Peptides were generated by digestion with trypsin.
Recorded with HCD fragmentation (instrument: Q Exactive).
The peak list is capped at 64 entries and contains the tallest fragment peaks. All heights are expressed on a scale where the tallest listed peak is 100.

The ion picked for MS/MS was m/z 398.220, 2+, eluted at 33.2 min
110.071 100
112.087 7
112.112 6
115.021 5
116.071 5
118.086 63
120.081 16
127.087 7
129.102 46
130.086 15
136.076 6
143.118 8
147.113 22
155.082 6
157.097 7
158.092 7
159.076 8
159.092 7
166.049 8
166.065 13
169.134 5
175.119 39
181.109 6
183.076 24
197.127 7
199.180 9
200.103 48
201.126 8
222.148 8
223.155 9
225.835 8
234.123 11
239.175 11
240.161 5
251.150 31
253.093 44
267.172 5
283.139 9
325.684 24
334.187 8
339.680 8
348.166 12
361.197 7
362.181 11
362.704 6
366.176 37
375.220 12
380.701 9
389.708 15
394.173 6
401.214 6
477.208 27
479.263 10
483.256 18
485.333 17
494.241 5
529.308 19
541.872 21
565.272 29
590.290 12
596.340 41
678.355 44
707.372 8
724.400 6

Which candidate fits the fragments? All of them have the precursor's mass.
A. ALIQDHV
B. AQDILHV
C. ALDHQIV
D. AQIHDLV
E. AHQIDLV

Chosen: D (AQIHDLV). Counting the matched b and y ions gives 5 for A, 7 for B, 7 for C, 10 for D and 7 for E.

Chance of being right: 0.95
Peak labels:
imm. H	110.071
y1	118.086
b2-NH3	183.076
b2	200.103
b5^2+	283.139
b6^2+	339.680
y6^2+	362.704
internal IHD	366.176
p-NH3^2+	389.708
internal IHDL	479.263
y4	483.256
b5	565.272
y5	596.340
b6	678.355
y6-NH3	707.372
y6	724.400